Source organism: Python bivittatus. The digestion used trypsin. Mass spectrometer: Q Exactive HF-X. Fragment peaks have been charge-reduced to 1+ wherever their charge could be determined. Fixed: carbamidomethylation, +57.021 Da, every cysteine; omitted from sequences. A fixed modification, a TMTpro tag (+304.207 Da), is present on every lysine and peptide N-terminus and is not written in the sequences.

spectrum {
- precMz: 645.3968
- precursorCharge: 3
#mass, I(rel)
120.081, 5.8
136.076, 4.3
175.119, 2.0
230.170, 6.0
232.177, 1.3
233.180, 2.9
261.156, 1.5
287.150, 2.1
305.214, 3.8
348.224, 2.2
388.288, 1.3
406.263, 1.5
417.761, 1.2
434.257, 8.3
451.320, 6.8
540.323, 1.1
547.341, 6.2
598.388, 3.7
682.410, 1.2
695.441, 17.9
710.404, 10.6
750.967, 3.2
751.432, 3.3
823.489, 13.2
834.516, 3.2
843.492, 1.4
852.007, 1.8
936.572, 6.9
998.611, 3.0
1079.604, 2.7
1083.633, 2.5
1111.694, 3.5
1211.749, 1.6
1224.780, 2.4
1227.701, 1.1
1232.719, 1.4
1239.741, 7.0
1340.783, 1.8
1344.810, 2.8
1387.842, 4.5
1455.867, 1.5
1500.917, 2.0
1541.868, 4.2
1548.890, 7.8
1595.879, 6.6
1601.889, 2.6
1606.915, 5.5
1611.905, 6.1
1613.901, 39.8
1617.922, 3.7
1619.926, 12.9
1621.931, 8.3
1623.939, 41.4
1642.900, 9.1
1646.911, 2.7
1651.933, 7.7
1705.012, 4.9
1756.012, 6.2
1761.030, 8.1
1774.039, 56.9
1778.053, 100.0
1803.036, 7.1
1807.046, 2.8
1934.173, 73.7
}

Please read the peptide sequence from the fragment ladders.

The precursor at m/z 645.3968 with charge 3+ has a neutral mass of 1933.169 Da.

y ladder as read from the C-terminus, with water plus a proton (19.018) as the base:
y1 451.320: +432.302 = K(+304.21)
y2 598.388: +147.068 = F
y3 695.441: +97.053 = P
y5 998.611: +303.170 = a gap consistent with F + R
y6 1111.694: +113.083 = L/I
y7 1224.780: +113.086 = L/I
y8 1387.842: +163.062 = Y
y9 1500.917: +113.075 = L/I
Step from the final y ion to the whole peptide (MH+): 433.26 = E with the terminal +304.21

Stepping through the b ions from the N-terminus, beginning from a proton (1.007):
b1 434.257: +433.250 = E with the terminal +304.21
b2 547.341: +113.084 = L/I
b3 710.404: +163.063 = Y
b4 823.489: +113.085 = L/I
b5 936.572: +113.083 = L/I
b6 1083.633: +147.061 = F
b7 1239.741: +156.108 = R
Interval from the last b ion to the full peptide (MH+ less H2O): 676.42 = a gap (residues unknown)

Assigned peptide ELYLLFRPFK, theoretical mass 1933.169 Da. Caveat: nothing in these steps tells L from I.

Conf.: high, 99%
Peak assignments: immonium F at 120.08, immonium Y at 136.08, intact tag at 305.21, y3++ at 348.22, a1 at 406.26, y4-NH3++ at 417.76, b1 at 434.26, y1 at 451.32, b2 at 547.34, y2 at 598.39, a3 at 682.41, y3 at 695.44, b3 at 710.40, y9++ at 750.97, b4 at 823.49, y4-NH3 at 834.52, b5 at 936.57, y5 at 998.61, b6 at 1083.63, y6 at 1111.69, a7 at 1211.75, y7 at 1224.78, b7 at 1239.74, y8 at 1387.84, y9 at 1500.92, precursor at 1934.17